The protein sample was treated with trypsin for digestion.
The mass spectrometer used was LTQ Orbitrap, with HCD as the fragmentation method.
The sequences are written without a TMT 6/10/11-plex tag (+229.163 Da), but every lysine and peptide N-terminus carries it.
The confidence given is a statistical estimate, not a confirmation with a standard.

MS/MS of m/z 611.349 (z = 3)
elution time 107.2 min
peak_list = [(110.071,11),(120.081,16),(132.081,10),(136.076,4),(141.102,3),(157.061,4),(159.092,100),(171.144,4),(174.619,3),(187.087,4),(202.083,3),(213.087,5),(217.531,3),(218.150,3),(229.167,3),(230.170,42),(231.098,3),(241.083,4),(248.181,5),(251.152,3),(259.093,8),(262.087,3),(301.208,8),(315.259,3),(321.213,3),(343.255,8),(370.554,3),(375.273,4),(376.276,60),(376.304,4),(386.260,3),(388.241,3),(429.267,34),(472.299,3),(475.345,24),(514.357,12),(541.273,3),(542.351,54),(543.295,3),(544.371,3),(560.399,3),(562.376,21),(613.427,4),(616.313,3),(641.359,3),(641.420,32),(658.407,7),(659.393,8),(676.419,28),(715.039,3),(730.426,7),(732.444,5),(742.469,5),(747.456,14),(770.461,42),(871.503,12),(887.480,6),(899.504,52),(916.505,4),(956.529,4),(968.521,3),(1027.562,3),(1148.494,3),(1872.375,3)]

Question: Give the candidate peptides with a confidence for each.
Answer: AQLVEEWANSVK
Assignment confidence: very high

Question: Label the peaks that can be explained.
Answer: 376.28 -> y1; 475.35 -> y2; 562.38 -> y3; 676.42 -> y4; 747.46 -> y5; 301.21 -> b1; 429.27 -> b2; 542.35 -> b3; 641.42 -> b4; 770.46 -> b5; 899.50 -> b6; 544.37 -> y3-18; 658.41 -> y4-18; 659.39 -> y4-17; 730.43 -> y5-17; 916.51 -> y6-17; 514.36 -> a3; 613.43 -> a4; 742.47 -> a5; 202.08 -> internal NS; 231.10 -> internal EE-28; 241.08 -> internal EE-18; 259.09 -> internal EE; 159.09 -> imm(W); 230.17 -> whole tag

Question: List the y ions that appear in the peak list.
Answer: y1, y2, y3, y4 and y5.

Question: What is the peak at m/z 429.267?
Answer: m/z 429.267 corresponds to b2, i.e. the first 2 residues (AQ), charge 1+.

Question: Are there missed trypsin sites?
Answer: Zero missed sites.

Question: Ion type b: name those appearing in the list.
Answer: b1, b2, b3, b4, b5 and b6.